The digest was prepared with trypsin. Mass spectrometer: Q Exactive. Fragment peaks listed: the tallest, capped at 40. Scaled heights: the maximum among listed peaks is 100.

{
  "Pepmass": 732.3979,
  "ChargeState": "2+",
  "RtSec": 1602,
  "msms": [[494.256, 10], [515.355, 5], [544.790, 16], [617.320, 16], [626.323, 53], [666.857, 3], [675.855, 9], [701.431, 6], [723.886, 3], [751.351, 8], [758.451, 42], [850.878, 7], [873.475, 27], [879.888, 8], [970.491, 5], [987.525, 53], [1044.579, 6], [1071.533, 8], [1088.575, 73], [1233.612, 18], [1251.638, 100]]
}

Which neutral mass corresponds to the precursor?
(m/z − 1.00728) × 2 = 1462.781 Da.

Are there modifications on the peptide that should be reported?
Negative.

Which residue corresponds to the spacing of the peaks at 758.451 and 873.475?
Observed 115.024, residue mass 115.027, matched to aspartate (D).

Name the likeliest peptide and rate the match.
LVYTNDGGEIVKGV (confidence 90%)

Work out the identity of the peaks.
y5 515.355, y11++ 544.790, y12-H2O++ 617.320, y12++ 626.323, y13-H2O++ 666.857, y13++ 675.855, y7 701.431, p-NH3++ 723.886, y8 758.451, y9 873.475, y10-NH3 970.491, y10 987.525, y11-NH3 1071.533, y11 1088.575, y12-H2O 1233.612, y12 1251.638

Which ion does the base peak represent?
The ion y12 accounts for m/z 1251.638: the last 12 residues (YTNDGGEIVKGV), charge 1+.

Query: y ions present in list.
y5, y7, y8, y9, y10, y11, y12 and y13.

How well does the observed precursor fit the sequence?
The m/z calculates to 732.3907, so the error is +9.9 ppm.